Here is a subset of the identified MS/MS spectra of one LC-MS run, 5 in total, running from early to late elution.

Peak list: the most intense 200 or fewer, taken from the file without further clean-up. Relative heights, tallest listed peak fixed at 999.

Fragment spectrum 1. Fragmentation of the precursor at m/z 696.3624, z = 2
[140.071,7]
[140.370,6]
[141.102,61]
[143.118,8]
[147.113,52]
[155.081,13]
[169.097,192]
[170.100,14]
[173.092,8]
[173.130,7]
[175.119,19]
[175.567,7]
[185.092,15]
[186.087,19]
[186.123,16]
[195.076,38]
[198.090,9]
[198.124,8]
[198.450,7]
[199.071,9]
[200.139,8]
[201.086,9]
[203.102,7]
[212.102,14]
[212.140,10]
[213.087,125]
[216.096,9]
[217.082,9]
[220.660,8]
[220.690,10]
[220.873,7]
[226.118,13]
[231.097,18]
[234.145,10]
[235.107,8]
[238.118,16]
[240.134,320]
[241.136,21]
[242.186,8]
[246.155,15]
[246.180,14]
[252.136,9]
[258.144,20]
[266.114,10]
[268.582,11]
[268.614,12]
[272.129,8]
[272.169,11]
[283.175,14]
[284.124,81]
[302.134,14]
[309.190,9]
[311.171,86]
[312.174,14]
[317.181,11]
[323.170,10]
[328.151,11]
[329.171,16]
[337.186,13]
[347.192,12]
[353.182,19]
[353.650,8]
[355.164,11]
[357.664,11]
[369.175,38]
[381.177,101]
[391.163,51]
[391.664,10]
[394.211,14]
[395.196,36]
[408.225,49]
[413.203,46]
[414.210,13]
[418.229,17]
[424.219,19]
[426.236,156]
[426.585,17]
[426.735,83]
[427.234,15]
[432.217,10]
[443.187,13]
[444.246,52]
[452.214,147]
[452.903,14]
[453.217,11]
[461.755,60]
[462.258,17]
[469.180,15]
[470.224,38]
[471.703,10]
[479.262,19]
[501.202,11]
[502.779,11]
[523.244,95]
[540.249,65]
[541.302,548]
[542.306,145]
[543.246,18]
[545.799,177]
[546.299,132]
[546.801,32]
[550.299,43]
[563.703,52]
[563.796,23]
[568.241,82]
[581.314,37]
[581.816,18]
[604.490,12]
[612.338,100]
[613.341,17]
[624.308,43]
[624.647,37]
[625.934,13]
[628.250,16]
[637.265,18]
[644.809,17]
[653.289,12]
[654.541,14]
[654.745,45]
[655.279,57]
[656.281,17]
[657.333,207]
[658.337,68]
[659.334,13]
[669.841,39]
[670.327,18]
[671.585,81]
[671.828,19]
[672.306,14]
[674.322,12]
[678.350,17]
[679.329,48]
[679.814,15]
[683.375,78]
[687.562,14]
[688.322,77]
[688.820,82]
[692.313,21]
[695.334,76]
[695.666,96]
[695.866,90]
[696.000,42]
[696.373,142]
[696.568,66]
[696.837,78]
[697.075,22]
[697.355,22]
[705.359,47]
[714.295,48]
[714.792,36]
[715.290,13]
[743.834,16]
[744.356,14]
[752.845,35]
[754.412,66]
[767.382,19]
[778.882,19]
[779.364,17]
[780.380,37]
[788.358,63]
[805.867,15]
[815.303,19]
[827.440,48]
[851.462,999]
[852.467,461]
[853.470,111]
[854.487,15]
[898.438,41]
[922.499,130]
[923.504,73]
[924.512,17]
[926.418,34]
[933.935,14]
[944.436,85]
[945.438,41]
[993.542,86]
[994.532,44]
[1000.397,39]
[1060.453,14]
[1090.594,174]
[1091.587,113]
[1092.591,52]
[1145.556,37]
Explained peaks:
y1+ +K	147.113
y3+ +AE	347.192
y4+ +P	444.246
y5+ +P	541.302
y6+ +A	612.338
y7+ +A	683.375
y8+ +A	754.412
y9+ +P	851.462
y9++	426.236
y10+ +A	922.499
y10++	461.755
y11+ +A	993.542
y12+ +P	1090.594
y12++	545.799
y13++ +A	581.314
b2+ +ET	231.097
b3+ +A	302.134
b5+ +PA	470.224
b9+	780.380
y2-H2O+	258.144
b2-H2O+	213.087
b3-H2O+	284.124
b4-H2O+	381.177
b5-H2O+	452.214
b6-H2O+	523.244
a2+	203.102
internal AP-CO	141.102
internal TA-H2O	155.081
internal AP	169.097
internal TA	173.092
internal AE	201.086
internal APA	240.134
internal APAA	311.171
internal PAAP	337.186
internal PPAE	395.196
internal PAAPA	408.225
internal PAAPAA	479.262
internal AP iso1	170.100
internal APA iso1	241.136
internal APAA iso1	312.174
y9++ iso1	426.735
y9++ iso2	427.234
b5-H2O+ iso1	453.217
y10++ iso1	462.258
y5+ iso1	542.306
y12++ iso1	546.299
y12++ iso2	546.801
y13++ iso1	581.816
y6+ iso1	613.341
y9+ iso1	852.467
y9+ iso2	853.470
y10+ iso1	923.504
y10+ iso2	924.512
Proposed peptide: ETAPAAPAAAPPAEK 0.99

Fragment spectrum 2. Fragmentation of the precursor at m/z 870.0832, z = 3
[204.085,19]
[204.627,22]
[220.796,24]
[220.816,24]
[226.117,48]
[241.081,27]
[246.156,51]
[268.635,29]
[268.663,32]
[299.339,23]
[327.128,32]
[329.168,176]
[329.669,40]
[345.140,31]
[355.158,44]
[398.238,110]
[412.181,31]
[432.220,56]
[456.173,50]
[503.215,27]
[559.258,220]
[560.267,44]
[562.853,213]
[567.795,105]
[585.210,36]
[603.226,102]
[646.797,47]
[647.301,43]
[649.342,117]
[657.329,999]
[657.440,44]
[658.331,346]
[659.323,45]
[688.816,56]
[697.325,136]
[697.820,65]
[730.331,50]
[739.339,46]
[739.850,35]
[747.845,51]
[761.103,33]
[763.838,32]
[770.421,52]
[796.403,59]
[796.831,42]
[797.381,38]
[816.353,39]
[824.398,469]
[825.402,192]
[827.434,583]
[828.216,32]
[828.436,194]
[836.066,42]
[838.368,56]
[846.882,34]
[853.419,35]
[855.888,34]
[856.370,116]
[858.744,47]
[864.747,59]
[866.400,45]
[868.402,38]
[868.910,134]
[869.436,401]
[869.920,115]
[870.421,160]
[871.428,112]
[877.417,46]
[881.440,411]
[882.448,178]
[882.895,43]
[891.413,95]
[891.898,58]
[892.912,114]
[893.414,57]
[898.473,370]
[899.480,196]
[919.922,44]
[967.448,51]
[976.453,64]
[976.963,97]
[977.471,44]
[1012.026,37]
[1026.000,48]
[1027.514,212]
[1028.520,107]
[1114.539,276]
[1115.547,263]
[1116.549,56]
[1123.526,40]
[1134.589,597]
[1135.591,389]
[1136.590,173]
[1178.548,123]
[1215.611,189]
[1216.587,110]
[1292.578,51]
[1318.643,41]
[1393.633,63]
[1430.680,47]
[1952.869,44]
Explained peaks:
y2+ +AR	246.156
y4+ +GE	432.220
y6+ +PQ	657.329
y6++	329.168
y7+ +L	770.421
y8+ +G	827.434
y9+ +A	898.473
y10+ +E	1027.514
y11+ +S	1114.539
y12+ +T	1215.611
y14+ +NT	1430.680
y17++ +PQE	892.912
y19++ +PA	976.963
b7+	559.258
b10+ +PPA	824.398
b13+ +PQE	1178.548
b14+ +N	1292.578
b14++	646.797
b15+ +T	1393.633
b15++	697.325
b16++ +T	747.845
b18++ +SE	855.888
b19++ +A	891.413
b20++ +G	919.922
b21++ +L	976.453
y9-NH3+	881.440
b15-NH3++	688.816
b16-NH3++	739.339
b18-H2O++	846.882
b19-NH3++	882.895
b21-H2O++	967.448
a10+	796.403
internal PQ	226.117
internal ENT-H2O	327.128
internal ENT	345.140
internal PQE	355.158
internal PQGE	412.181
y6++ iso1	329.669
b7+ iso1	560.267
b14++ iso1	647.301
y6+ iso1	658.331
b15++ iso1	697.820
b10+ iso1	825.402
y8+ iso1	828.436
y9-NH3+ iso1	882.448
y17++ iso1	893.414
y9+ iso1	899.480
y19++ iso1	977.471
y10+ iso1	1028.520
y11+ iso1	1115.547
y11+ iso2	1116.549
Proposed peptide: GGGGSSRPPAPQENTTSEAGLPQGEAR 0.99

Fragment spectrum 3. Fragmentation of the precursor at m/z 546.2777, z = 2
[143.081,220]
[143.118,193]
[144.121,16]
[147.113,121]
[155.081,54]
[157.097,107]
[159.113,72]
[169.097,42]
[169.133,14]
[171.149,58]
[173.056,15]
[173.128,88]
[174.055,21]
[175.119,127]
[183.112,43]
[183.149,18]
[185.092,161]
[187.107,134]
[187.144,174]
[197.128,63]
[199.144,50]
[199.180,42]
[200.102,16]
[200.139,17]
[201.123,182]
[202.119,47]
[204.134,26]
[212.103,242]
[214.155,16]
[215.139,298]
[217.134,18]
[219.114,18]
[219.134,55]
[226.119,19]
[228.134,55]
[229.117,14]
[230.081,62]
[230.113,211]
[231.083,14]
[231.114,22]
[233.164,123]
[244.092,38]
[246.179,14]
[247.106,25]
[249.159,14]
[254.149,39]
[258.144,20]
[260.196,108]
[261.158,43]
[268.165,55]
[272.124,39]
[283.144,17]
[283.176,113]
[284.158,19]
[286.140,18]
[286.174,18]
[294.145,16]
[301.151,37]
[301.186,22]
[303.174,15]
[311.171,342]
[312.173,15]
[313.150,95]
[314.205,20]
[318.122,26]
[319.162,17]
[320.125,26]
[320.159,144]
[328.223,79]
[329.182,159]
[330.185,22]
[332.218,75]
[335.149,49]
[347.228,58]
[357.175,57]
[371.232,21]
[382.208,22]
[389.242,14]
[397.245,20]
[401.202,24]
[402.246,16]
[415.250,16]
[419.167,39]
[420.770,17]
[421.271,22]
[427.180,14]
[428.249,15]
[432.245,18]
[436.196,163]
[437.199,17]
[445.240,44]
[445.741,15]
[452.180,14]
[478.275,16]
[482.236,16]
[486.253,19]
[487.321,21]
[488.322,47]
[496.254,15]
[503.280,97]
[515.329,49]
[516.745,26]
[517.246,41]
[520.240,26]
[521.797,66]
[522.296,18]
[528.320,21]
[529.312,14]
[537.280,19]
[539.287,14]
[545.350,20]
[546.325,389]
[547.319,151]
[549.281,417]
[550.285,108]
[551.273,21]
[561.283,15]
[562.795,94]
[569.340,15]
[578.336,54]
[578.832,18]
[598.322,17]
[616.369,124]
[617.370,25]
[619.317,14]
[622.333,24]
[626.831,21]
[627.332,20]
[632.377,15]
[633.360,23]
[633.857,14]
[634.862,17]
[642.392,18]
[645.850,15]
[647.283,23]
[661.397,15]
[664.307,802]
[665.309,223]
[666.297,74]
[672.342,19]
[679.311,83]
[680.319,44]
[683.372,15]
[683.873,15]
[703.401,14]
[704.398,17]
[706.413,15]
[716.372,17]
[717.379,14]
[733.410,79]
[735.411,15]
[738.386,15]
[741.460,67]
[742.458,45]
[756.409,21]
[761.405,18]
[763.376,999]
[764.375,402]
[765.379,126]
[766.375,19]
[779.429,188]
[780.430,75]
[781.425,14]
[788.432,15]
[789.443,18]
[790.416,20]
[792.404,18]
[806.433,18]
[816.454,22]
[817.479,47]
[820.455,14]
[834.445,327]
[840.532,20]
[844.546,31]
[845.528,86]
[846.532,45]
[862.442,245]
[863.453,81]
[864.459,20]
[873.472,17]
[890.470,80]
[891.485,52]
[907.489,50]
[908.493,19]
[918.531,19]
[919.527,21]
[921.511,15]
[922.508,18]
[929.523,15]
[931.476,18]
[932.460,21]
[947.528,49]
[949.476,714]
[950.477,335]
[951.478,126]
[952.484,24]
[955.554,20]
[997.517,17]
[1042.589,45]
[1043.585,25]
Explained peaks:
y1+ +R	175.119
y2+ +C(cam)	335.149
y3+ +T	436.196
y4+ +L	549.281
y5+ +D	664.307
y6+ +V	763.376
y7+ +V	862.442
y8+ +S	949.476
b1+ +(carb)-V	143.081
b2+ +S	230.113
b3+ +V	329.182
b4+ +V	428.249
y2-NH3+	318.122
y3-NH3+	419.167
y5-NH3+	647.283
b2-H2O+	212.103
b3-H2O+	311.171
a2+	202.119
a3+	301.186
internal SV-CO	159.113
internal SV-H2O	169.097
internal VV-CO	171.149
internal SV	187.107
internal LT-CO	187.144
internal LT-H2O	197.128
internal VV	199.144
internal DL-CO	201.123
internal LT	215.139
internal DL	229.117
internal SVV-H2O	268.165
internal SVV	286.174
internal SVVD	401.202
b3-H2O+ iso1	312.173
b3+ iso1	330.185
y3+ iso1	437.199
y4+ iso1	550.285
y5+ iso1	665.309
y6+ iso1	764.375
y6+ iso2	765.379
y7+ iso1	863.453
y7+ iso2	864.459
y8+ iso1	950.477
y8+ iso2	951.478
y8+ iso3	952.484
Proposed peptide: (carb)-VSVVDLTC(cam)R 0.99

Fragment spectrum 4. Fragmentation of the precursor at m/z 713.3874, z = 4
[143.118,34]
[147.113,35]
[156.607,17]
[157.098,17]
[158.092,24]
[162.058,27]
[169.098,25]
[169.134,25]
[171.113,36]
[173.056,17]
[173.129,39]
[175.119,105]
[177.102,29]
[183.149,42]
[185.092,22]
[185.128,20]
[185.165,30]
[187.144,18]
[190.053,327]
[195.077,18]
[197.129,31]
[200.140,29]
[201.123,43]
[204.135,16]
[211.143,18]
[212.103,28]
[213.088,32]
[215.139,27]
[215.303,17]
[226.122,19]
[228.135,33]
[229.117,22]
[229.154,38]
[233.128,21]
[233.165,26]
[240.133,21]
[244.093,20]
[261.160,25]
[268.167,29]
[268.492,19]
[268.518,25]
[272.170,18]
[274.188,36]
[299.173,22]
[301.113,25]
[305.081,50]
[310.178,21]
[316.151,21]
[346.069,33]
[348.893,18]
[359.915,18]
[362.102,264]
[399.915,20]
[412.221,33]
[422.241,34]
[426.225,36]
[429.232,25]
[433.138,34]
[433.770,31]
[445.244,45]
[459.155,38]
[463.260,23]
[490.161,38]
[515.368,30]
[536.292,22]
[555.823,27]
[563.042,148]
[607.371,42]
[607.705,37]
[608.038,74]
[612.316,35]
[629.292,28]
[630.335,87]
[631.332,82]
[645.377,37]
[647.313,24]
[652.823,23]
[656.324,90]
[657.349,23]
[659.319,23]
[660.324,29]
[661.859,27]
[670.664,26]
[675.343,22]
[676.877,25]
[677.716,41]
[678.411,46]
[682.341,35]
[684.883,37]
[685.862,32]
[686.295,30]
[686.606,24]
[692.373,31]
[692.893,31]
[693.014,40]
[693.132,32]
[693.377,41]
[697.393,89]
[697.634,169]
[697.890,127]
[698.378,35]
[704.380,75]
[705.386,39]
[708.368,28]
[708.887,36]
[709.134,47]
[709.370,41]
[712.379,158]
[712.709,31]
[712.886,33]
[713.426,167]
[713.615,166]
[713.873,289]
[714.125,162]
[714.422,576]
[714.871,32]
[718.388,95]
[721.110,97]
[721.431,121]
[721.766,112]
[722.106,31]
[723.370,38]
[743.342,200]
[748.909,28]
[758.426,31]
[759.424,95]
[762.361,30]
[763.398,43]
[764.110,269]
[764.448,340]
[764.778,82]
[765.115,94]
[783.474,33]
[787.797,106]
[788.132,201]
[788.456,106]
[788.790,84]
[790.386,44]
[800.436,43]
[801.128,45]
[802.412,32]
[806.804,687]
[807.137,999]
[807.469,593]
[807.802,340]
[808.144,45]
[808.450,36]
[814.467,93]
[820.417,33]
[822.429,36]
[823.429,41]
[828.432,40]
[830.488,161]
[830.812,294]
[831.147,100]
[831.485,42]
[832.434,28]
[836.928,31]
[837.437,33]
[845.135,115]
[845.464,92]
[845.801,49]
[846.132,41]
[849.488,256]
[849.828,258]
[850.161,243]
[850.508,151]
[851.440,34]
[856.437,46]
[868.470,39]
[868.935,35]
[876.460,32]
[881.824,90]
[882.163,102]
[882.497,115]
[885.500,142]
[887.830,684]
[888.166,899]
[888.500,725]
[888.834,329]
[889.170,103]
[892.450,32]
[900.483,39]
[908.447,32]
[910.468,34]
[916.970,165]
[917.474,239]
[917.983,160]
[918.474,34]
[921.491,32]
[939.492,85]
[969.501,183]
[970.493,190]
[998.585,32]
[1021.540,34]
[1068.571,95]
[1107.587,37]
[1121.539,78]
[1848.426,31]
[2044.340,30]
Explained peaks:
y1+ +K	147.113
y4+ +LVR	515.368
y16+++	607.371
y19+++ +EVL	721.110
y20+++ +E	764.110
y21+++ +A	787.797
y22+++ +G	806.804
y23+++ +A	830.488
y24+++ +G	849.488
y25+++ +D	887.830
b1+ +(ac)-M(ox)	190.053
b2+ +D	305.081
b3+ +G	362.102
b4+ +A	433.138
b5+ +G	490.161
b17++	876.460
y8-H2O++	463.260
a1+	162.058
p-CH4SO++++	697.393
p-H2O++++	708.887
p-NH3++++	709.134
internal DGA	244.093
internal QGD	301.113
y16+++ iso1	607.705
y16+++ iso2	608.038
y20+++ iso1	764.448
y20+++ iso2	764.778
y20+++ iso3	765.115
y21+++ iso1	788.132
y22+++ iso1	807.137
y22+++ iso2	807.469
y22+++ iso3	807.802
y24+++ iso1	849.828
y24+++ iso2	850.161
y25+++ iso1	888.166
y25+++ iso2	888.500
y25+++ iso3	888.834
Proposed peptide: (ac)-M(ox)DGAGAEEVLAPLRLAVRQQGDLVRK 0.90

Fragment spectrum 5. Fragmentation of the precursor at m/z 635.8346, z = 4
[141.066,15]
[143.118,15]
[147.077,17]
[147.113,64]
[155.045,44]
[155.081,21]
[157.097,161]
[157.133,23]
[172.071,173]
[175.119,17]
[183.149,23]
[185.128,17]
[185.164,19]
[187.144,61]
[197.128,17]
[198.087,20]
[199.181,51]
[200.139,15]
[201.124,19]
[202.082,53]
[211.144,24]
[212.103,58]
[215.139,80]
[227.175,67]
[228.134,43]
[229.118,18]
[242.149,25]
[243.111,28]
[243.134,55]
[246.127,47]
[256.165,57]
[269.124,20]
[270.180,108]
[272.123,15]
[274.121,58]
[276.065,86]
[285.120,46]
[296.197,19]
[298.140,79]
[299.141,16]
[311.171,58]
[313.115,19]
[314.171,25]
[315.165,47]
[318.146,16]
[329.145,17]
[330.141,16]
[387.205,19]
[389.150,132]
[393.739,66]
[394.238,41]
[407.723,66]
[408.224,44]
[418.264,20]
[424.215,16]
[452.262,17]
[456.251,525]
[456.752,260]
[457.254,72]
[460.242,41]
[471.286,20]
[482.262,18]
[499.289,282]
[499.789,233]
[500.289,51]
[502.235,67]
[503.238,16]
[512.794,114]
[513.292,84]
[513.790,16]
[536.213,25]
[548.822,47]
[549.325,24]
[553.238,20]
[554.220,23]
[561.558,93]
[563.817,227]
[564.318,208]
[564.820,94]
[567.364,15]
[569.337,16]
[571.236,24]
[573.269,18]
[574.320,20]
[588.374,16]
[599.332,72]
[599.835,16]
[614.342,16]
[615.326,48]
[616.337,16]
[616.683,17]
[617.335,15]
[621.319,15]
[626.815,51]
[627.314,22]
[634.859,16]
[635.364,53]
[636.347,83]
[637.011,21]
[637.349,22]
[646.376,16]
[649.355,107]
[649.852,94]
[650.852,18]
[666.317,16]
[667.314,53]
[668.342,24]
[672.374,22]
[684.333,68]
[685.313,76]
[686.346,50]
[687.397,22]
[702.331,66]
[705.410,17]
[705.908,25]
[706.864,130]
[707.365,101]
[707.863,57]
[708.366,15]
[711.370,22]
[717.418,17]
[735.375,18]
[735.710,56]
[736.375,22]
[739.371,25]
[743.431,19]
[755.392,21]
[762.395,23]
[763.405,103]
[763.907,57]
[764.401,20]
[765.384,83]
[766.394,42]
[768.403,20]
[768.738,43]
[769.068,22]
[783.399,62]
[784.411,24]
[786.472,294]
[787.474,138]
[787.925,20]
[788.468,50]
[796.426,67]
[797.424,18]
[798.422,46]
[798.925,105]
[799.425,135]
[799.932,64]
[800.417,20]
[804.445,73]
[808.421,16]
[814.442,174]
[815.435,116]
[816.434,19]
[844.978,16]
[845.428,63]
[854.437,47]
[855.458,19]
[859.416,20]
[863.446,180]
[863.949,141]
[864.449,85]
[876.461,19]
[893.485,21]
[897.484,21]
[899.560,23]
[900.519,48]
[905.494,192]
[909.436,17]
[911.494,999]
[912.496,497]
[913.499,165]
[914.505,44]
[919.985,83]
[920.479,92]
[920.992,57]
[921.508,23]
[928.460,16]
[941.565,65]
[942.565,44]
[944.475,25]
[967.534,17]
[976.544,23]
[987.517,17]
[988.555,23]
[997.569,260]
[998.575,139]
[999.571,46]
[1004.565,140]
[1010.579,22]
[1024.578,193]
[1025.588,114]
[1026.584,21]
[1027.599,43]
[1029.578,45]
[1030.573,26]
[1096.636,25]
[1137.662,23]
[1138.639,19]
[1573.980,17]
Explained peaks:
y1+ +K	147.113
y4+ +PTD	460.242
y5+ +R	616.337
y7+ +PT	814.442
y7++	407.723
y8+ +P	911.494
y8++	456.251
y9+ +L	1024.578
y9++	512.794
y10+ +I	1137.662
y10++	569.337
y11++ +C(cam)	649.355
y12++ +D	706.864
y13++ +L	763.405
y14++ +A	798.925
y15++ +E	863.446
y16++ +L	919.985
b2+ +GN	172.071
b3+ +A	243.111
b4+ +S	330.141
b9+	815.435
b10+ +E	944.475
y7-H2O+	796.426
y8-H2O+	893.485
y15-H2O++	854.437
y17-H2O++	967.534
b2-NH3+	155.045
b4-NH3+	313.115
b8-H2O+	684.333
b8-NH3+	685.313
internal AL-CO	157.133
internal LP-CO	183.149
internal AL	185.128
internal TL-CO	187.144
internal TL-H2O	197.128
internal LL-CO	199.181
internal LD-CO	201.124
internal LP	211.144
internal TL	215.139
internal LL	227.175
internal LD	229.118
internal LE	243.134
internal C(cam)I-CO	246.127
internal C(cam)I	274.121
internal DC(cam)	276.065
internal LEA	314.171
internal C(cam)IL	387.205
internal LDC(cam)	389.150
internal PPTR	452.262
internal LDC(cam)I	502.235
y7++ iso1	408.224
y8++ iso1	456.752
y8++ iso2	457.254
internal LDC(cam)I iso1	503.238
y9++ iso1	513.292
y9++ iso2	513.790
y11++ iso1	649.852
y12++ iso1	707.365
y12++ iso2	707.863
y12++ iso3	708.366
y13++ iso1	763.907
y7-H2O+ iso1	797.424
y14++ iso1	799.425
y14++ iso2	799.932
b9+ iso1	816.434
y15++ iso1	863.949
y15++ iso2	864.449
y8+ iso1	912.496
y8+ iso2	913.499
y8+ iso3	914.505
y16++ iso1	920.479
y9+ iso1	1025.588
y9+ iso2	1026.584
Proposed peptide: GNASGTTLLEALDC(cam)ILPPTRPTDK 0.90
Likely also present: SNLAYDIVQLPTGLTGIK (3+, m/z 635.02): b2+ 202.082, b3+ 315.165, y4+ 418.264, y6+ 588.374, y8+ 786.472, y9+ 899.560

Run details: Organism of origin: Homo sapiens. Conditions of this sample: strain: NB4; material: cells; medium: RPMI-1640; method: label-free nanoLC-MS/MS, Q Exactive, Top10 HCD. Peptide fragmentation: HCD.